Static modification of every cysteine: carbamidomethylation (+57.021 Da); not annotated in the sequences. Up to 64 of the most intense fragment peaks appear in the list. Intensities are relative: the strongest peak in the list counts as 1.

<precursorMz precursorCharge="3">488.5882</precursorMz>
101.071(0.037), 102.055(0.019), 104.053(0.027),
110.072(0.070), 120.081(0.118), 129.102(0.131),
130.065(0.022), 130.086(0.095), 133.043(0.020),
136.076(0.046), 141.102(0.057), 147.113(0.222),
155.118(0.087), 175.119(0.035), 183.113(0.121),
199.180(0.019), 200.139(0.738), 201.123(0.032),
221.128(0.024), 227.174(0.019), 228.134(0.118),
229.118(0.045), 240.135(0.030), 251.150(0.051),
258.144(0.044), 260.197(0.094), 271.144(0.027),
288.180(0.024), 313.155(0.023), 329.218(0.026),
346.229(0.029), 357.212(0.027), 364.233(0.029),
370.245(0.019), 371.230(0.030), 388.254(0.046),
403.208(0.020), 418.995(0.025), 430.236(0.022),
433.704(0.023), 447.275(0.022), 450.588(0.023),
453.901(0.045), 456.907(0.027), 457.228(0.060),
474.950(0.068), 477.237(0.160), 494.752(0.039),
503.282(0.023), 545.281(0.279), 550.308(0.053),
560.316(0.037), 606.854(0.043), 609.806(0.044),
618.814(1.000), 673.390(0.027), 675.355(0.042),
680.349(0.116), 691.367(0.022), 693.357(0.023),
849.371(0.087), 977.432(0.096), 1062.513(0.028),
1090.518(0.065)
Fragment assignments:
- y1 +K, 147.113
- y2 +I, 260.197
- y3 +Q, 388.254
- y4 +D, 503.282
- y7²⁺ +RAE, 430.236
- y8²⁺ +E, 494.752
- y9²⁺ +T, 545.281
- y10²⁺ +F, 618.814
- y11²⁺ +I, 675.355
- b2 +NI, 228.134
- y1-H2O, 129.102
- y1-NH3, 130.086
- y3-H2O, 370.245
- y3-NH3, 371.230
- y10-H2O²⁺, 609.806
- a2, 200.139
- immonium Q, 101.071
- immonium E, 102.055
- immonium F, 120.081
Possible peptides: {"NIFTERAEDQIK": "firm"}
Modifications: none | Molecular formula: C63H102N18O22 | Monoisotopic mass: 1462.7416 Da | Cleavages seen: 9 of 11 | Organism: Homo sapiens | Residues the ladder does not order: R6-E8

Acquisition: Sample from Homo sapiens. Digestion was done with trypsin. Precursors were fragmented using HCD.